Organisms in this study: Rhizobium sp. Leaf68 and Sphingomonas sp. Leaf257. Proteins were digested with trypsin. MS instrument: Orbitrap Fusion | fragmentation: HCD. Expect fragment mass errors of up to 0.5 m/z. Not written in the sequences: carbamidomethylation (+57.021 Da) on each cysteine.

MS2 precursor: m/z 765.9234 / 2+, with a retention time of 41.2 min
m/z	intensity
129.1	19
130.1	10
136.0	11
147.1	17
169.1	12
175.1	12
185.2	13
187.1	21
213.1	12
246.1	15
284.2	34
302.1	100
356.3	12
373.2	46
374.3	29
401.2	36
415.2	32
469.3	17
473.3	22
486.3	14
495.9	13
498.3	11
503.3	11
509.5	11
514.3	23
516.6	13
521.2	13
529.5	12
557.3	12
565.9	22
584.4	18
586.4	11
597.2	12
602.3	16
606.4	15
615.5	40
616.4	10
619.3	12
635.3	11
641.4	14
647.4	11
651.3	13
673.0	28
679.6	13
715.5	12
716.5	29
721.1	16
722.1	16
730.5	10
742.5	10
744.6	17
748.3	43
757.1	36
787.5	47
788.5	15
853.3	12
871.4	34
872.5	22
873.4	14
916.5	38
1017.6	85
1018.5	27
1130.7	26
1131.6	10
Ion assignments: 302.1 b3, 1017.6 y9, 787.5 y7, 373.2 a4, 615.5 y11++ or b6, 916.5 y8, 757.1 p-H2O++, 401.2 b4, 284.2 b3-H2O, 716.5 y13++ or a7, 374.3 y3, 673.0 y12++, 1018.5 y9 M+1, 1130.7 y10, 514.3 b5, 473.3 y4, 565.9 y10++, 187.1 b2, 129.1 y1-H2O, 584.4 y5-H2O, 147.1 y1, 602.3 y5, 788.5 y7 M+1, 246.1 y2, 486.3 a5, 597.2 b6-H2O, 356.3 y3-H2O, 169.1 b2-H2O, 509.5 y9++, 730.5 y6, 1131.6 y10 M+1
Best match: VSDVLTEGQEVKVK, probability 0.99
Modifications: none; Formula: C66H115N17O24; Bond coverage: 12 of 13; Protein: Polyribonucleotide nucleotidyltransferase (pnp, A0ABU5LRA0); Observed mass: 1529.832 Da; Order taken from the database: V1-S2